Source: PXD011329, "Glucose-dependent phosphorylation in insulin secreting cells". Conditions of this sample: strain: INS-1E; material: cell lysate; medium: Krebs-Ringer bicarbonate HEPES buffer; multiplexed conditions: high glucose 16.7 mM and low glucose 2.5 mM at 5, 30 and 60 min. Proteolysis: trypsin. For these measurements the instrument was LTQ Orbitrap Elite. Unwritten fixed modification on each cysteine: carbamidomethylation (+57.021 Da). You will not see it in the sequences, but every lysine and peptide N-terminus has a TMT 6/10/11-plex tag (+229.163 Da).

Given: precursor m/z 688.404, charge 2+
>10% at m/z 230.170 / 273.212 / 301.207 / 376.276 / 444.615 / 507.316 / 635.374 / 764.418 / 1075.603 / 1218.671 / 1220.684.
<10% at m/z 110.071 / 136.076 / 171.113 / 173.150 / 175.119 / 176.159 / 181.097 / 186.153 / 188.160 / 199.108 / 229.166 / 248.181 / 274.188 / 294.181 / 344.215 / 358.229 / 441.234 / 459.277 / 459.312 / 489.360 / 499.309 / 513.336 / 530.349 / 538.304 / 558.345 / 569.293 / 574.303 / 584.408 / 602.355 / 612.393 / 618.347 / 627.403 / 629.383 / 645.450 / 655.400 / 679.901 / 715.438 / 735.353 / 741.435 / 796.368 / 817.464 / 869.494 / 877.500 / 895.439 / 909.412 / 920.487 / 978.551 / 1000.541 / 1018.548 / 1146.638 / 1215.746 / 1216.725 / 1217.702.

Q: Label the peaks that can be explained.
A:
171.11,internal PT-CO
181.10,internal PT-H2O
199.11,internal PT
230.17,intact tag
273.21,a_1
301.21,b_1
376.28,y_1
441.23,internal PTIE
499.31,b_3
507.32,y_2
538.30,y_7++
569.29,internal PTIEQ
612.39,b_4
618.35,y_3-NH3
635.37,y_3
741.44,b_5
764.42,y_4
869.49,b_6
877.50,y_5
978.55,y_6
1000.54,b_7
1075.60,y_7

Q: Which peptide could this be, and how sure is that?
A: APTIEQMK
Match confidence: 0.99
Other possibilities: none

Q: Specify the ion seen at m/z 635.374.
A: m/z 635.374 is due to y_3, that is, the last 3 residues (QMK), charge 1+.

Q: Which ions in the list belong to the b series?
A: b1, b3, b4, b5, b6 and b7.

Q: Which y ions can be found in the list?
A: y1, y2, y3, y4, y5, y6 and y7.

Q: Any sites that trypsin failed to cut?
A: None present.